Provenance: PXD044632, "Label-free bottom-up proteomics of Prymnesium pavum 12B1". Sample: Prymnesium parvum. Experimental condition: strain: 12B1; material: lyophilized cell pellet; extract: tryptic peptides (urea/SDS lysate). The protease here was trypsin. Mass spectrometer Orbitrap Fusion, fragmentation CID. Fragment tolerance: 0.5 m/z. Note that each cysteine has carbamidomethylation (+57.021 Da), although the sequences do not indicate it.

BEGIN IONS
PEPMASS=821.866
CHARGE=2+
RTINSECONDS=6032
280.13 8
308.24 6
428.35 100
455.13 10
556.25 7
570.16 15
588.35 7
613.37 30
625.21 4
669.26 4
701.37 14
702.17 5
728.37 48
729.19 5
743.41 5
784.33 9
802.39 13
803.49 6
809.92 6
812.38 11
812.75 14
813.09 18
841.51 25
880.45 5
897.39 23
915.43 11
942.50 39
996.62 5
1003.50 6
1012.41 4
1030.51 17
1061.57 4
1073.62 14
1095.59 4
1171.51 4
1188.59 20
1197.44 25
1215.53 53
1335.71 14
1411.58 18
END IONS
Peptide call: CFFDMTIDGQPVGR
How sure: almost certain, 99%
Calculated monoisotopic mass: 1641.7279 Da; Intensity explained: 88%; Bond coverage: 10 of 13; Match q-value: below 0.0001; Neutral mass: 1641.717 Da; Order taken from the database: C1-F2, P11-V12, G13-R14
Assignments:
* 280.13 = a2
* 308.24 = b2
* 428.35 = y4
* 455.13 = b3
* 556.25 = y5
* 570.16 = b4
* 613.37 = y6
* 701.37 = b5
* 702.17 = b5 M+1
* 728.37 = y7
* 729.19 = y7 M+1
* 784.33 = b6-H2O
* 802.39 = b6
* 803.49 = b6 M+1
* 813.09 = precursor-H2O²⁺
* 841.51 = y8
* 897.39 = b7-H2O
* 915.43 = b7
* 942.50 = y9
* 1012.41 = b8-H2O
* 1030.51 = b8
* 1073.62 = y10
* 1171.51 = y11-NH3
* 1188.59 = y11
* 1197.44 = b10-H2O
* 1215.53 = b10
* 1335.71 = y12
* 1411.58 = b12